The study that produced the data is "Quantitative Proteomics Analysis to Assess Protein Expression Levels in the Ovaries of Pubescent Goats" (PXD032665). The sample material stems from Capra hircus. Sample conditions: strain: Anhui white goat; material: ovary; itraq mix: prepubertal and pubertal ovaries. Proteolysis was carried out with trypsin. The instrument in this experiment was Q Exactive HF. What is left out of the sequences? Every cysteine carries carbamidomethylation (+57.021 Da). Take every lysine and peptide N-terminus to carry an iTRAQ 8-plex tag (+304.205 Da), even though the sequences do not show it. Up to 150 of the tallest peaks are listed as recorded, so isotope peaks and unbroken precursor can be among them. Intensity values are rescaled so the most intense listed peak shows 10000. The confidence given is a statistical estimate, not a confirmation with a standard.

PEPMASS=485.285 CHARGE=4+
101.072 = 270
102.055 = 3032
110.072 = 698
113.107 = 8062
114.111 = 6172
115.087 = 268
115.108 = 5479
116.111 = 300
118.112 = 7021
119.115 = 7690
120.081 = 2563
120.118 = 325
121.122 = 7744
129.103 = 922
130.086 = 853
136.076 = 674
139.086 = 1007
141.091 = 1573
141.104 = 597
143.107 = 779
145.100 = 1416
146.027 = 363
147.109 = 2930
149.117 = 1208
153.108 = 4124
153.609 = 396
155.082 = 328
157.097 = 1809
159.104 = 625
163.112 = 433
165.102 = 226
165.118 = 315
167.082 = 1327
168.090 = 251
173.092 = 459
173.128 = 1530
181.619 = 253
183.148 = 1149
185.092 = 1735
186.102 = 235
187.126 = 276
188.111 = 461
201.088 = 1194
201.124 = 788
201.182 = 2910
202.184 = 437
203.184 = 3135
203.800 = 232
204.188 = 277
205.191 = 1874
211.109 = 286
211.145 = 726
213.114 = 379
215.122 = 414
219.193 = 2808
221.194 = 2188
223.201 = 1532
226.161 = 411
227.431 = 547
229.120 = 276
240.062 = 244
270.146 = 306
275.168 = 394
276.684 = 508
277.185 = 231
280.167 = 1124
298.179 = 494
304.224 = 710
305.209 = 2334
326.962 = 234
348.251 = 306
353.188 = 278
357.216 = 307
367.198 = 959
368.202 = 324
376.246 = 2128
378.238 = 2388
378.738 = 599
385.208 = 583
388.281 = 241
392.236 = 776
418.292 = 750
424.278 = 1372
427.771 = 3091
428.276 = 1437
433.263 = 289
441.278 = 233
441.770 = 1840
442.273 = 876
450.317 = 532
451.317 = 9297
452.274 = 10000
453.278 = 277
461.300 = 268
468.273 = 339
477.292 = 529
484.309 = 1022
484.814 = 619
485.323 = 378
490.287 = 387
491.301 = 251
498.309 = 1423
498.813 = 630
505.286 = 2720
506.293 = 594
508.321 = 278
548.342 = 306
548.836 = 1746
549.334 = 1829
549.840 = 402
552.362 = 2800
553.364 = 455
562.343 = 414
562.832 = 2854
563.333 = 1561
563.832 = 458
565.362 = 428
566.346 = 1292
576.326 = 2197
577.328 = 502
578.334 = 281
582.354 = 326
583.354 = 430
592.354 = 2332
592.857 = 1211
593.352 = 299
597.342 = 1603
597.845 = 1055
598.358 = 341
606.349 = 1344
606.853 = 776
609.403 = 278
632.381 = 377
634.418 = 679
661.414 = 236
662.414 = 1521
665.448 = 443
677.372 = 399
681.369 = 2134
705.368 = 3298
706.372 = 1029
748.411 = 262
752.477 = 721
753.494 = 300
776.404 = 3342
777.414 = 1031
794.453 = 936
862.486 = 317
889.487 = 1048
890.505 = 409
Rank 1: AEAEALPSLSITK
Probability correct: 99%
Close rivals: nothing close
Modified residues: only the fixed ones
Theoretical neutral mass: 1937.1295 Da
Explained intensity: 42%
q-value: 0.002
Neutral mass: 1937.111 Da
Fragment annotation:
immonium E: 102.06
reporter: 113.11
reporter: 114.11
reporter: 115.11
reporter: 116.11
reporter: 118.11
reporter: 119.12
reporter: 120.12
reporter: 121.12
y1^2: 226.16
y2^2: 276.68
y2^2 M+1: 277.19
intact tag: 305.21
a1: 348.25
b1: 376.25
int(AEAL): 385.21
y5-18^2: 424.28
y1: 451.32
a2: 477.29
b2: 505.29
b2 M+1: 506.29
y2: 552.36
y2 M+1: 553.36
b3: 576.33
b3 M+1: 577.33
b3 M+2: 578.33
y3: 665.45
a4: 677.37
b4: 705.37
b4 M+1: 706.37
a5: 748.41
y4: 752.48
b5: 776.40
b5 M+1: 777.41
b6: 889.49